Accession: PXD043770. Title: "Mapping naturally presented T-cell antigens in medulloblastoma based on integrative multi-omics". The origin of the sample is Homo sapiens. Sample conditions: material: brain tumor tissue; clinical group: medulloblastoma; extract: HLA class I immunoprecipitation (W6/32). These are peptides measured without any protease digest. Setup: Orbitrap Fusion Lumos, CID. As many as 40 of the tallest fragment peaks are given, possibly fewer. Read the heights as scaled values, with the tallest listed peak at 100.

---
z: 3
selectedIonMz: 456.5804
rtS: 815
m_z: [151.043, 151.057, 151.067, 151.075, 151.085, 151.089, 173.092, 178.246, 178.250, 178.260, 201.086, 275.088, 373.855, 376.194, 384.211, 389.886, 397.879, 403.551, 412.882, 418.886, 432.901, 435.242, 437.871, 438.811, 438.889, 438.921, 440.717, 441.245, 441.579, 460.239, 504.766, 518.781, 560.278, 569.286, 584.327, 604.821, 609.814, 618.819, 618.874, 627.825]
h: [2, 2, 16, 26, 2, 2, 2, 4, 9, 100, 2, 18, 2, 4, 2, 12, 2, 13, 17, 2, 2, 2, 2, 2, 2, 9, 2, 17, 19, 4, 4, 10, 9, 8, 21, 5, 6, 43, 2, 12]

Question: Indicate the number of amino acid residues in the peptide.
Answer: 11 residues long.

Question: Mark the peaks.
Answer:
m/z 584.327: y_9++
m/z 389.886: y_9+++
m/z 432.901: y_10+++
m/z 201.086: b_2
m/z 376.194: b_6++
m/z 440.717: b_7++
m/z 504.766: b_8++
m/z 569.286: b_9++
m/z 618.819: b_10++
m/z 560.278: b_9-H2O++
m/z 609.814: b_10-H2O++
m/z 173.092: a_2

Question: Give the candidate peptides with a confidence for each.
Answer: AEKREHEKEVL - 0.99